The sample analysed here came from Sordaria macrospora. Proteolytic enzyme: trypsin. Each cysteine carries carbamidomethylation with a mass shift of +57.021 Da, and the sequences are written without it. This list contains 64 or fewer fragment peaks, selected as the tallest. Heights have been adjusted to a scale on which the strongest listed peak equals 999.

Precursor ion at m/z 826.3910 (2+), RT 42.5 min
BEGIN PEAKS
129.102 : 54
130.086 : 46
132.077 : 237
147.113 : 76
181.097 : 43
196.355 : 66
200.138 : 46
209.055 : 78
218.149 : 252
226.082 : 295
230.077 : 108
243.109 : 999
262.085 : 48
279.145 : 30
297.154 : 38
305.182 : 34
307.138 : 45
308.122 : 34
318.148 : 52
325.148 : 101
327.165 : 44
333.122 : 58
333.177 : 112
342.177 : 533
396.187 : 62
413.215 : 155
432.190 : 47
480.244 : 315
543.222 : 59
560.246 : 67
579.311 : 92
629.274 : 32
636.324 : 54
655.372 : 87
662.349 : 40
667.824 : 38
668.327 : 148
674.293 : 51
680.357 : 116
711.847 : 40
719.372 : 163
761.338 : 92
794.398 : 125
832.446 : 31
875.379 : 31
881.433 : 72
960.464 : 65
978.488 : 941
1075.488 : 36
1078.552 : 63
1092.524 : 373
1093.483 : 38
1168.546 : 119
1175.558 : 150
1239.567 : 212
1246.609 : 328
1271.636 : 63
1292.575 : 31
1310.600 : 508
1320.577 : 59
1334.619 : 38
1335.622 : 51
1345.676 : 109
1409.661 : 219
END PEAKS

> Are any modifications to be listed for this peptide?
Yes, list oxidation on M5.

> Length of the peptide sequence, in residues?
15 residues in total.

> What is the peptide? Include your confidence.
NQVAM(+15.99)NPSNTVFDAK - almost certain

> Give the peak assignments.
b2 243.109, y9 978.488, b3 342.177, y12 1310.600, y10 1092.524, y12-CH4SO 1246.609, y4 480.244, b2-NH3 226.082, y2 218.149, y13 1409.661, y11 1239.567, b4 413.215, y11-CH4SO 1175.558, y7 794.398, y6 680.357, y3 333.177, y13-CH4SO 1345.676, b3-NH3 325.148, y5 579.311, y1 147.113, y8 881.433, b5 560.246, y9-H2O 960.464, b4-NH3 396.187, b5-NH3 543.222, internal AM(+15.99)N 333.122, y1-H2O 129.102, internal VAM(+15.99) 318.148, b6 674.293, internal M(+15.99)N 262.085, internal VAM(+15.99)N 432.190, y1-NH3 130.086, y2-H2O 200.138, y6-H2O 662.349, y10-NH3 1075.488, y12-H2O 1292.575

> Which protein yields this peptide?
Heat shock protein 70 (SMACR_08900, A0A8S8ZGZ7), residues 55 to 69.

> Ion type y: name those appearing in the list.
y1, y2, y3, y4, y5, y6, y7, y8, y9, y10, y11, y12 and y13.

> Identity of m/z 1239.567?
m/z: 1239.567 | Ion: y11 | Description: the last 11 residues (MNPSNTVFDAK), charge 1+